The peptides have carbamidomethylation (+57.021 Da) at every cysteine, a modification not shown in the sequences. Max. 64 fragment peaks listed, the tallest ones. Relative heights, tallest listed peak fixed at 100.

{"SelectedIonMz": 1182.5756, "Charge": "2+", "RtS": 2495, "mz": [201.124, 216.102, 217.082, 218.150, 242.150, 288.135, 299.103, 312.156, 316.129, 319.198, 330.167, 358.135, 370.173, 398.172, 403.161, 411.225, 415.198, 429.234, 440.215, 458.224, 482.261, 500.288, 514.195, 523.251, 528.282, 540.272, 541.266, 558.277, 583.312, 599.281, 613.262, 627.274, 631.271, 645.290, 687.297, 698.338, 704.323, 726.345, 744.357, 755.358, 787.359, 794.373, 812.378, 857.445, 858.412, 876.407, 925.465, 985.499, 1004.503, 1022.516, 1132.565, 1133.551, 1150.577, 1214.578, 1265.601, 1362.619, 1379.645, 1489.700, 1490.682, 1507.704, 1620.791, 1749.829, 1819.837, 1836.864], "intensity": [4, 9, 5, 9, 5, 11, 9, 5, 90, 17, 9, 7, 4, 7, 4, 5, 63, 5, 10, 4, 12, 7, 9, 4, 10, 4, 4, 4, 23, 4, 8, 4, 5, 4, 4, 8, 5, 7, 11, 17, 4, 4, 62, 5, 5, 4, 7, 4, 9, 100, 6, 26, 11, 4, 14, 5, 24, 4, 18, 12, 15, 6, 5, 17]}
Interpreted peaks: 218.150: y2, 319.198: y3, 482.261: y4, 583.312: y5, 698.338: y6, 755.358: y7, 812.378: y8, 925.465: y9, 1022.516: y10, 1150.577: y11, 1265.601: y12, 1379.645: y13, 1507.704: y14, 1620.791: y15, 1749.829: y16, 1836.864: y17, 316.129: b2, 415.198: b3, 528.282: b4, 744.357: b6, 857.445: b7, 985.499: b8, 1214.578: b10, 201.124: y2-NH3, 794.373: y8-H2O, 1004.503: y10-H2O, 1132.565: y11-H2O, 1133.551: y11-NH3, 1362.619: y13-NH3, 1489.700: y14-H2O, 1490.682: y14-NH3, 1819.837: y17-NH3, 726.345: b6-H2O, 288.135: a2, 500.288: a4, 217.082: int. SE, 242.150: int. LQ, 312.156: int. ISE-H2O, 330.167: int. ISE, 358.135: int. QND, 429.234: int. EVIS, 440.215: int. PIGGD, 458.224: int. SELQ, 541.266: int. PIGGDT
Peptide matches:
1. WEVISELQNDQPIGGDTYTAK [99%]
Mods: none | Precursor mass error: +3.6 ppm | Intensity explained: 87% | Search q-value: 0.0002 | Neutral mass: 2363.137 Da | Stretches of unproven order: W1-E2, A20-K21

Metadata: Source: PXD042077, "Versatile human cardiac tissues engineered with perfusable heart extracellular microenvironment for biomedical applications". Organism of origin: Sus scrofa domesticus. Sample details: material: decellularized heart extracellular matrix hydrogel. Cleaved with trypsin. Instrument: Q Exactive HF, HCD.